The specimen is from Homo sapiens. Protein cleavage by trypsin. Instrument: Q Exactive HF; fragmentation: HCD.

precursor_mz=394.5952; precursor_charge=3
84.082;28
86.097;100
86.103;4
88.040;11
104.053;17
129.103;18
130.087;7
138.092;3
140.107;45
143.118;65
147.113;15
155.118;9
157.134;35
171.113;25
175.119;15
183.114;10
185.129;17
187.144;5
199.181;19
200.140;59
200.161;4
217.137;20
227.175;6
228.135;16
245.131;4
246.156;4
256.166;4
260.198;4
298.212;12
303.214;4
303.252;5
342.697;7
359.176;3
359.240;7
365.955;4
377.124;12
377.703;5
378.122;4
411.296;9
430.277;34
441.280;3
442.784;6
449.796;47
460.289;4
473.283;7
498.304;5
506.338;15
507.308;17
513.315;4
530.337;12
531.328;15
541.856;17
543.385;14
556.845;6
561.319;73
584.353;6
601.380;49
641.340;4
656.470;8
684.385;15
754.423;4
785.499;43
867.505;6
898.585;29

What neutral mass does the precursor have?
The expression (m/z − 1.00728) × 3 evaluates to 1180.764 Da.

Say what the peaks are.
| m/z | ion |
|---|---|
| 84.082 | imm. K-17 |
| 86.097 | imm. L/I |
| 129.103 | y1-18 |
| 130.087 | y1-17 |
| 143.118 | a2 |
| 147.113 | y1 |
| 157.134 | int(AI-28) |
| 171.113 | b2 |
| 185.129 | int(AI) |
| 199.181 | int(IL-28) |
| 200.140 | y3-17^2 |
| 227.175 | int(IL) |
| 228.135 | int(NL) |
| 256.166 | int(K[+56.0262]A) |
| 298.212 | int(LK[+56.0262]) |
| 303.214 | y2 |
| 411.296 | int(ILK[+56.0262]) |
| 441.280 | y7-17^2 |
| 449.796 | y7^2 |
| 506.338 | y8^2 |
| 513.315 | y4-17 |
| 530.337 | y4 |
| 541.856 | y9^2 |
| 584.353 | y5-17 |
| 601.380 | y5 |
| 785.499 | y6 |
| 898.585 | y7 |

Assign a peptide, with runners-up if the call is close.
1. VAILK[+56.0262]ANLRK - 90%

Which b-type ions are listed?
b2.

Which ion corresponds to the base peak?
mz=86.097; ion=imm. L/I; description=the immonium ion of leucine or isoleucine